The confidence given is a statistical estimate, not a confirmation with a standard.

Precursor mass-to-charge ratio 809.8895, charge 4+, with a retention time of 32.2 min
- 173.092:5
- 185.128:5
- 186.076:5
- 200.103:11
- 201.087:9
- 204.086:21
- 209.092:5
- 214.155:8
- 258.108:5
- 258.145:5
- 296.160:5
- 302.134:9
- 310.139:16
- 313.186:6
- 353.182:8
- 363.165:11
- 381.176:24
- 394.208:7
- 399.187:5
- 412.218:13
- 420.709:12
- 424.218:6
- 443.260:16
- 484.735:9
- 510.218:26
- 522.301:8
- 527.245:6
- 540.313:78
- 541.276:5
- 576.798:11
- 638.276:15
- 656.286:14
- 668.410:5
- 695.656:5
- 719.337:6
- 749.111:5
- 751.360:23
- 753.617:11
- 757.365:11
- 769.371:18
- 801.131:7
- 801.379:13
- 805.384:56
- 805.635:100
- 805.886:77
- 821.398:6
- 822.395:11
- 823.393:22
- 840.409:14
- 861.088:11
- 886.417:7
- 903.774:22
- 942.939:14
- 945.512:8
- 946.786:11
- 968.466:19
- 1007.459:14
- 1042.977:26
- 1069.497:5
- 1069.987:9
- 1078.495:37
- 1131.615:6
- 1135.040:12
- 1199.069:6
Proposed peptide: EPTAEQLAQIAAENEEDEHSVNYKPPAQK (99%)
PTMs: none; Elemental formula: C138H214N38O52; Theoretical neutral mass: 3235.5269 Da; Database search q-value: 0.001; Termini: one end was not made by the enzyme
Peak assignments: {"173.092": "TA internal", "185.128": "LA internal", "200.103": "AQ internal", "201.087": "AE internal", "209.092": "b2-H2O", "258.108": "EQ internal", "258.145": "y2-NH3", "302.134": "TAE internal", "310.139": "b3-H2O", "313.186": "QLA internal", "381.176": "b4-H2O", "394.208": "PPAQ internal", "399.187": "b4", "443.260": "y4", "510.218": "b5-H2O", "527.245": "PTAEQ internal", "540.313": "y5", "638.276": "b6-H2O", "656.286": "b6", "668.410": "y6", "695.656": "y18³⁺", "719.337": "y19³⁺", "751.360": "b7-H2O", "769.371": "b7", "805.384": "p-H2O⁴⁺", "805.635": "p-NH3⁴⁺", "805.886": "p-NH3⁴⁺+i", "821.398": "y14²⁺", "822.395": "b8-H2O", "823.393": "y22³⁺", "840.409": "b8", "861.088": "y23³⁺", "903.774": "y24³⁺", "942.939": "y16²⁺", "945.512": "y8", "946.786": "y25³⁺", "968.466": "b9", "1007.459": "y17²⁺", "1042.977": "y18²⁺", "1069.497": "y19-H2O²⁺", "1069.987": "y19-NH3²⁺", "1078.495": "y19²⁺", "1131.615": "y10", "1135.040": "y20²⁺", "1199.069": "y21²⁺"}

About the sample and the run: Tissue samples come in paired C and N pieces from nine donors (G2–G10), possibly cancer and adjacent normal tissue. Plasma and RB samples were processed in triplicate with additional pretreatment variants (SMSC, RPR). Proteins were cut into peptides with trypsin. Fragmentation by HCD.